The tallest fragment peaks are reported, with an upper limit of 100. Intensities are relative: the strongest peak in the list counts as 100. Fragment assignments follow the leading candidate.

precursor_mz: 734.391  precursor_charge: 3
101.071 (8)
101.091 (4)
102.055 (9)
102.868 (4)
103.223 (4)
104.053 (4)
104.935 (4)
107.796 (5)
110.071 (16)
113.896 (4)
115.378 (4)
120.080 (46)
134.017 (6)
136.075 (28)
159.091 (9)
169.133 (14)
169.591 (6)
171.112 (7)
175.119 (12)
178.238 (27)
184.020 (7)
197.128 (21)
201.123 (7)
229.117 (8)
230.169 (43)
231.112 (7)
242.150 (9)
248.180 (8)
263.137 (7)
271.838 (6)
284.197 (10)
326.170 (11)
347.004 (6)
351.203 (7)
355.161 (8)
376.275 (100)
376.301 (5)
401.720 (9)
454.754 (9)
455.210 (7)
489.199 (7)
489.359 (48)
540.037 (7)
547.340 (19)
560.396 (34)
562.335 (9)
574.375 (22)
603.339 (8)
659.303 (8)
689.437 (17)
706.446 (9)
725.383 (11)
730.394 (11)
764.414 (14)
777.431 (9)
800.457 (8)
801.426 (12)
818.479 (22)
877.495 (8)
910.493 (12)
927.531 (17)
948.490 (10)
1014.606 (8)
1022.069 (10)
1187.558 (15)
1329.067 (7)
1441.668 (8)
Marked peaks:
  376.275 y1 +K(tmt)
  489.359 y2 +I
  560.396 y3 +A
  689.437 y4 +E
  818.479 y5 +E
  1014.606 y7 +PV
  171.112 b2 +LG
  284.197 b3 +I
  1187.558 b11
  326.170 int PVE
  455.210 int PVEE
  489.199 int LDEM
  102.055 immonium E
  104.053 immonium M
  230.169 intact tag
Assignment: LGILDEMVNSDPVEEAIK(tmt), 0.90
Elemental formula: C93[13C]4H162N21[15N]O33S
Calculated mass: 2200.1500 Da
Bond coverage: 8 of 17
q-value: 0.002
From protein: Peroxisomal bifunctional enzyme (EHHADH, A0ABI8A615)
Location: 249-266
Taxon: Felis catus

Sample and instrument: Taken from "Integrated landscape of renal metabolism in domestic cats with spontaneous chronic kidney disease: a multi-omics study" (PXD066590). Sample from Felis catus. Conditions of this sample: material: kidney cortex. Proteolysis: trypsin. Mass spectrometer used: Orbitrap Fusion Lumos.